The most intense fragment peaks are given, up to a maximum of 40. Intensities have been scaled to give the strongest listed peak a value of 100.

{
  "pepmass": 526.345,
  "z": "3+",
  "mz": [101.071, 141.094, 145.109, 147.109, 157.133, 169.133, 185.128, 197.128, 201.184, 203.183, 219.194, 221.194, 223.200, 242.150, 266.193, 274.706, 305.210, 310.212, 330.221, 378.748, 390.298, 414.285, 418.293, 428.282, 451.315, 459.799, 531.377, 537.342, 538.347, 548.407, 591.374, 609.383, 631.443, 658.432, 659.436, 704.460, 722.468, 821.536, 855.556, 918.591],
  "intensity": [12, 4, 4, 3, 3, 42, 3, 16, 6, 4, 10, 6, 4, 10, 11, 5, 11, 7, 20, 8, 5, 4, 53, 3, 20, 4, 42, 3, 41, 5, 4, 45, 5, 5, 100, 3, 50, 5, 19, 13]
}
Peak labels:
101.071	imm Q
157.133	int LA-CO
169.133	int PV-CO
185.128	int LA
197.128	int PV
242.150	int LQ
305.210	intact tag
310.212	int PVL
390.298	a1
418.293	b1
451.315	y1
459.799	y6++
531.377	b2
538.347	y2
591.374	y3-H2O
609.383	y3
631.443	a3
659.436	b3
704.460	y4-H2O
722.468	y4
821.536	y5
855.556	b5
918.591	y6
Peptide call: [iTRAQ8plex]-ILQPVLASK[iTRAQ8plex] (firm, 99%)
Intensity explained: 83%
Cleavages seen: 8 of 8
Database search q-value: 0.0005
Protein's organism: Phaeodactylum tricornutum
Neutral mass: 1576.013 Da
Residues the ladder does not order: none

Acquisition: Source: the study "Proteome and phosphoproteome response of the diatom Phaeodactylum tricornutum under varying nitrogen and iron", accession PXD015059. The sample derives from Phaeodactylum tricornutum. Conditions of this sample: material: cells. Proteolytic enzyme: trypsin. Acquired on LTQ Orbitrap Velos.